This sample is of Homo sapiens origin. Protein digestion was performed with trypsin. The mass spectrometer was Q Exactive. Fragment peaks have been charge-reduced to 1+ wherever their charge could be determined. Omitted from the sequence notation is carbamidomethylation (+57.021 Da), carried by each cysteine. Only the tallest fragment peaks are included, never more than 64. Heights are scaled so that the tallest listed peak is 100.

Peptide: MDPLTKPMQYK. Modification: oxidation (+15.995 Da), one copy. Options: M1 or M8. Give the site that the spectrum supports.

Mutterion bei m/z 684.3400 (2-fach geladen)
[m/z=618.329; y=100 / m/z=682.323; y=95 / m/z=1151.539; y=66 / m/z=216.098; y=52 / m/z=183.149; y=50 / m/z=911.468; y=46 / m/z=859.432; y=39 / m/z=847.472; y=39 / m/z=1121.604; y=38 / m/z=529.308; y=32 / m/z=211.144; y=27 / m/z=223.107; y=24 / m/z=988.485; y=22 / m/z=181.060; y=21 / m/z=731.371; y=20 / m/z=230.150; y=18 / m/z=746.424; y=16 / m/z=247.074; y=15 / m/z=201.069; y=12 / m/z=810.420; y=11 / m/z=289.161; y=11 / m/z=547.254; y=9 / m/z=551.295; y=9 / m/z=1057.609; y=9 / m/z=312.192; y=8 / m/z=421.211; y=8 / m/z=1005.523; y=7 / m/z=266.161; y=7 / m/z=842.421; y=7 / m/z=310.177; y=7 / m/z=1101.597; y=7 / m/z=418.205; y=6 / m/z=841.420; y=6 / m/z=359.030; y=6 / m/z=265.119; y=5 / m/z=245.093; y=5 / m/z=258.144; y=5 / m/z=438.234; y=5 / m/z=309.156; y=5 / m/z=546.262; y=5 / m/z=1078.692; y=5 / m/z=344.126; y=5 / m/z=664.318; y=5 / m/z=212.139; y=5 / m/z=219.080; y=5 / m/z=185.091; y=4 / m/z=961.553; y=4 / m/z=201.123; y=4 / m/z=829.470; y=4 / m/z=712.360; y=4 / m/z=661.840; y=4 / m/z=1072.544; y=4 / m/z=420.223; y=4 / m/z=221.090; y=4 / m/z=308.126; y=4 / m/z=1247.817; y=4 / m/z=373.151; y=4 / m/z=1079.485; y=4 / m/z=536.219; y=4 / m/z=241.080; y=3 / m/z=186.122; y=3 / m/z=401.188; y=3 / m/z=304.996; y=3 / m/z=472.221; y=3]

Ion(s) y5 at 682.323, y7 at 911.468 and y9 at 1121.604: match for M8, no match for M1. M8 is the site: MDPLTKPM[+15.9949]QYK.

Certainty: 0.99
Assigned peaks:
ion	m/z
y2	310.177
y3	438.234
y5	682.323
y6	810.420
y7	911.468
y9	1121.604
b2	247.074
b3	344.126
y3-H2O	420.223
y3-NH3	421.211
y5-CH4SO	618.329
y6-CH4SO	746.424
y7-CH4SO	847.472
y9-CH4SO	1057.609
a2	219.080
internal PLT	312.192
internal PM[+15.9949]Q	373.151
internal PM[+15.9949]QY	536.219